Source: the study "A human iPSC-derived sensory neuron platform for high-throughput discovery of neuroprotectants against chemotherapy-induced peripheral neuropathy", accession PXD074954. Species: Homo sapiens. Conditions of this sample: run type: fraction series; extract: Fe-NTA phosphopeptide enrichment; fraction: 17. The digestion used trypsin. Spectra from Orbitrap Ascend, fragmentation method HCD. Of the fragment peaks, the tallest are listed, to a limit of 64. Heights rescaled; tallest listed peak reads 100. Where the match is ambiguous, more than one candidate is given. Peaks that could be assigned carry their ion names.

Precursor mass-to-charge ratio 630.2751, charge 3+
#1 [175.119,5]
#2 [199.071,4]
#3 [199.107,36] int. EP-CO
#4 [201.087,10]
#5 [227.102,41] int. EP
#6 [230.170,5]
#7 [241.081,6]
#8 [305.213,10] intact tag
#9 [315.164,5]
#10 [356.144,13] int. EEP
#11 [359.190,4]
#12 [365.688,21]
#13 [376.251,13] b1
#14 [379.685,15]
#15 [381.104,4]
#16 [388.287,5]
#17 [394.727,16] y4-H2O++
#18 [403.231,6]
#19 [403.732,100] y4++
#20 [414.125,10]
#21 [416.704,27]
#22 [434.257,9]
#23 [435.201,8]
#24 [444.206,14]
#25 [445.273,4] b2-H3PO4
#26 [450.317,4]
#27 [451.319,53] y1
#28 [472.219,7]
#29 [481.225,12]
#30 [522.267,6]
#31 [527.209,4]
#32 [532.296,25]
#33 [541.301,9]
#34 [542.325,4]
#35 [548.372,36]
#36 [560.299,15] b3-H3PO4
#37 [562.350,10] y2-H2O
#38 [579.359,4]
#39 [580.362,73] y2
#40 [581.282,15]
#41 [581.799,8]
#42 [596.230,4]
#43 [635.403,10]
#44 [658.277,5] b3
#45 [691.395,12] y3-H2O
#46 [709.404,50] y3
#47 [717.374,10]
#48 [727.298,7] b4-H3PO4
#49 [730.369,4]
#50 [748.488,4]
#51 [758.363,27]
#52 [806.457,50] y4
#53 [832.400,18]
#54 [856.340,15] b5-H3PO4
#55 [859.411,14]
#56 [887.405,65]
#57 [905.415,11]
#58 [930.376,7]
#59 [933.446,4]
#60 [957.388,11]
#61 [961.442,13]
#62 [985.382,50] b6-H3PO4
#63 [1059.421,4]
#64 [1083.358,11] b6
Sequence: [+304.2071]-AS[+79.9663]DS[+79.9663]EEPEEK[+304.2071] [secure, 99%]
PTMs: a TMTpro tag on the N-terminus, phosphorylation on S2, phosphorylation on S4 and a TMTpro tag on K10 | Elemental formula: C60[13C]14H121N13[15N]4O35P2 | Calculated mass: 1887.8037 Da | Precursor error: -0.1 ppm | Matched intensity: 54% | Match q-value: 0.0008 | Protein: Endoplasmic reticulum junction formation protein lunapark (LNPK, Q9C0E8) | Protein positions: 383-392 | Species: Homo sapiens | Residues whose order the peaks leave open: S2-D3, S4-E6